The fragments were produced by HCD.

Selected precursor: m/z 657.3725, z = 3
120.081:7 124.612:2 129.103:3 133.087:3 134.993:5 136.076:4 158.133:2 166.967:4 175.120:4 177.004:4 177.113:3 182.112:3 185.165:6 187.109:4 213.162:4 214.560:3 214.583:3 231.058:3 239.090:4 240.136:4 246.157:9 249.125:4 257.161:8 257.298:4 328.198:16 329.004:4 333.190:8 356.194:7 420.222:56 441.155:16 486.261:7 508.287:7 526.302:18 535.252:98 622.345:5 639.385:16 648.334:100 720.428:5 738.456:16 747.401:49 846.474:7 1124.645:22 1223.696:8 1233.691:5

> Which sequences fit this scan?
GGGLAGLLVGTLDVVLDSSAR
Confidence in the match: 99%
Other candidates: -

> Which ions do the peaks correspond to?
175.120 y1
185.165 int. LV-CO
213.162 int. LV
246.157 y2
328.198 a5
333.190 y3
356.194 b5
420.222 y4
508.287 b7-H2O
526.302 b7
535.252 y5
639.385 b8
648.334 y6
738.456 b9
747.401 y7
846.474 y8
1124.645 b13
1223.696 b14

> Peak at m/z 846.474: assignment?
m/z 846.474 is assigned as y8, that is, the last 8 residues (VVLDSSAR), charge 1+.

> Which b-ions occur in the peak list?
b5, b7, b8, b9, b13 and b14.